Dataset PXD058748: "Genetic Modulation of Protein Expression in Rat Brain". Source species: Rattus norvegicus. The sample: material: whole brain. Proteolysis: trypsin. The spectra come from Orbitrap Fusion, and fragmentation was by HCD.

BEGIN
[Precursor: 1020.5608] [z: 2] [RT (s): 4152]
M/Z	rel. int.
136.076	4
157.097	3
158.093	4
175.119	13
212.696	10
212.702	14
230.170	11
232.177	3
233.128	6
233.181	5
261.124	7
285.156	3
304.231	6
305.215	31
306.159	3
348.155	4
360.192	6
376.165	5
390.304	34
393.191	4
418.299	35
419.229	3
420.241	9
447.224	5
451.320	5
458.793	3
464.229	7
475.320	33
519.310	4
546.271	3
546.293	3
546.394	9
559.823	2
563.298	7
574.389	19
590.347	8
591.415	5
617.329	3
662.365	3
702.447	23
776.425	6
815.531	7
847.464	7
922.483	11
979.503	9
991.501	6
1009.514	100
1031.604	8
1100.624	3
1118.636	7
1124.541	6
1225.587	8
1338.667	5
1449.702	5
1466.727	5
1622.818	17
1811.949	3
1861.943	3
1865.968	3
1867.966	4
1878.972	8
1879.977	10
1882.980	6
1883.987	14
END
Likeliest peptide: [TMTpro]-IGVQLTDSPYVVASMR (confident)
Backbone bonds with an ion: 14 of 15
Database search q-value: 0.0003
Precursor neutral mass: 2039.107 Da
Residues the ladder does not order: P9-Y10
Fragment matches:
  136.076 immonium Y
  157.097 internal-GV
  158.093 y(1)-NH3
  175.119 y(1)
  233.128 internal-PY-CO
  261.124 internal-PY
  285.156 internal-GVQ
  305.215 intact tag
  306.159 y(2)
  348.155 internal-SPY
  360.192 internal-PYV
  376.165 y(3)-NH3
  390.304 a(1)
  393.191 y(3)
  418.299 b(1)
  447.224 internal-SPYV
  464.229 y(4)
  475.320 b(2)
  546.271 y(5)-NH3
  546.394 a(3)
  563.298 y(5)
  574.389 b(3)
  617.329 internal-PYVVAS
  662.365 y(6)
  702.447 b(4)
  815.531 b(5)
  922.483 y(8)
  991.501 y(9)-H2O
  1009.514 y(9)
  1031.604 b(7)
  1100.624 b(8)-H2O
  1118.636 b(8)
  1124.541 y(10)
  1225.587 y(11)
  1338.667 y(12)
  1449.702 y(13)-NH3
  1466.727 y(13)
  1622.818 y(15)